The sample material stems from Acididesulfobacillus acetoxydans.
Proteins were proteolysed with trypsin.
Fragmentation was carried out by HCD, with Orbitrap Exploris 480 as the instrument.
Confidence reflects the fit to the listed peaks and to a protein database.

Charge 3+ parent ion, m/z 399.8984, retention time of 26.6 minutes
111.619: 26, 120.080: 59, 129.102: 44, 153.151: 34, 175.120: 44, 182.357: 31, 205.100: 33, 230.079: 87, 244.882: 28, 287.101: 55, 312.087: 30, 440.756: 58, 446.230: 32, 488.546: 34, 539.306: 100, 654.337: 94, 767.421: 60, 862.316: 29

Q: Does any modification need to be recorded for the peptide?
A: No, none.

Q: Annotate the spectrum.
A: 120.080 is immonium F; 175.120 is y1+; 205.100 is GF internal; 440.756 is y7++; 539.306 is y4+; 654.337 is y5+; 767.421 is y6+

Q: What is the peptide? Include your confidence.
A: LGFLIDHLNR (99%)

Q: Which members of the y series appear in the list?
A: y1, y4, y5, y6 and y7.